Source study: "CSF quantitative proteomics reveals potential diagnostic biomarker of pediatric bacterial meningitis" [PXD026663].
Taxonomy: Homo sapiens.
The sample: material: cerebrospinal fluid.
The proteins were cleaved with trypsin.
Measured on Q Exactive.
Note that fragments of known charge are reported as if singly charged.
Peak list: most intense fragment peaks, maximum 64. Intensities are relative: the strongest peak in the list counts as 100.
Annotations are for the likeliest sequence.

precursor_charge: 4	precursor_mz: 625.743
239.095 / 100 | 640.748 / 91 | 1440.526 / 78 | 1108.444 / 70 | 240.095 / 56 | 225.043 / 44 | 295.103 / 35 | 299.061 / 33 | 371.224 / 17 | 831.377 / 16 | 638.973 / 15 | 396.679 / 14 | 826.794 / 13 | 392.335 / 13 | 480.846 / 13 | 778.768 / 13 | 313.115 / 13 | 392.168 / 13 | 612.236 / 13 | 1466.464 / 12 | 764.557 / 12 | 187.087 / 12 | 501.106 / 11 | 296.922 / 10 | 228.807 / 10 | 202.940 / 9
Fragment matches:
371.224: b3
392.168: y3
396.679: y6^2
480.846: y12^3
612.236: y10^2
640.748: y11^2
826.794: y14-NH3^2
831.377: b7
1108.444: y9
1440.526: y12
Assignment: KLEC(+57.02)NGENDC(+57.02)GDNSDERDC(+57.02)GR
Posterior probability: 90%
Other candidates: none found
Mods: carbamidomethylation on C4, carbamidomethylation on C10 and carbamidomethylation on C19
Molecular formula: C91H146N34O43S3
Theoretical neutral mass: 2498.9445 Da
Backbone bonds with an ion: 8 of 20
Protein: Complement component C6 (C6, P13671)
Taxon: Homo sapiens
Residues the ladder does not order: K1-E3, C4-E7, N8-D9, N13-D15, E16-D18, C19-R21